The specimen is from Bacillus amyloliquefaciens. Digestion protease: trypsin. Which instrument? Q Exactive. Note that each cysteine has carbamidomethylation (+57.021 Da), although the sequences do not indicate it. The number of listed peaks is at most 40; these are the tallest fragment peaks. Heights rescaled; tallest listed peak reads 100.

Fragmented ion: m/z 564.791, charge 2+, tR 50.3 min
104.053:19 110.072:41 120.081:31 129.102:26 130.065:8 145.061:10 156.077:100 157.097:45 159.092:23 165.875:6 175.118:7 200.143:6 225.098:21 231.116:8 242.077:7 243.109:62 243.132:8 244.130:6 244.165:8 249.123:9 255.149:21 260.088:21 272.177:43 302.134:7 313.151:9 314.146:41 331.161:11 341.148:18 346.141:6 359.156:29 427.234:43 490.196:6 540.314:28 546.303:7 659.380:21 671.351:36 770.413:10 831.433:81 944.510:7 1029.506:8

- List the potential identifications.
  VGSDVMILASH
Confidence in the match: confident

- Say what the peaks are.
  156.077 -> y1, 243.109 -> y2, 314.146 -> y3, 427.234 -> y4, 540.314 -> y5, 671.351 -> y6, 1029.506 -> y10, 157.097 -> b2, 244.130 -> b3, 359.156 -> b4, 225.098 -> y2-H2O, 341.148 -> b4-H2O, 129.102 -> a2, 331.161 -> a4, 145.061 -> internal GS, 231.116 -> internal VM, 242.077 -> internal GSD-H2O, 260.088 -> internal GSD, 302.134 -> internal SDV, 346.141 -> internal DVM, 104.053 -> immonium M, 110.072 -> immonium H

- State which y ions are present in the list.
  y1, y2, y3, y4, y5, y6 and y10.